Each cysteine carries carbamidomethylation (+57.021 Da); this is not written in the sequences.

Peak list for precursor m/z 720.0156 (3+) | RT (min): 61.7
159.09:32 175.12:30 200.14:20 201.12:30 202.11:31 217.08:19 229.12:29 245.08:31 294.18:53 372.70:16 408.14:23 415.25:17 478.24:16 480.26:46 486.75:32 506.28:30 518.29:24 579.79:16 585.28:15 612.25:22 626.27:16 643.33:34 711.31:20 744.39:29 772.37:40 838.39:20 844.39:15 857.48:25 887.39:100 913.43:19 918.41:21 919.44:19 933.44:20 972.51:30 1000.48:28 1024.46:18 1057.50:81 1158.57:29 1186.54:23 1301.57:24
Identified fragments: y2 = 294.18, y3 = 480.26, y4 = 643.33, y5 = 772.37, y6 = 887.39, y7 = 1000.48, y8 = 1057.50, y9 = 1186.54, y10 = 1301.57, b2 = 200.14, b7 = 744.39, b7^2 = 372.70, b8 = 857.48, b9 = 972.51, b9^2 = 486.75, b11 = 1158.57, b11^2 = 579.79, b9-NH3^2 = 478.24, DL-CO internal = 201.12, TD internal = 217.08, DL internal = 229.12, DE internal = 245.08, DEY internal = 408.14, immonium W = 159.09
Best match: KAAKETDLDEGLDEYWFK, probability 0.99
Molecular formula: C98H144N22O33 | Calculated monoisotopic mass: 2157.0266 Da | Precursor mass error: -0.8 ppm | Source protein: Chromatin target of PRMT1 protein C-terminal domain-containing protein (Esi_0159_0036, D7FLE1) | Protein positions: 152-169 | Stretches of unproven order: K1-A2, A3-D7, F17-K18

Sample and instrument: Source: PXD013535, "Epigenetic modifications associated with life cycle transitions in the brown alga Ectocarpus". Material from Ectocarpus siliculosus was analysed. Experimental condition: strain: Ec32; material: histones from isolated nuclei; extract: acid-extracted histones, SDS-PAGE gel band, protease digest. The protease here was trypsin. Setup: Q Exactive HF-X, HCD.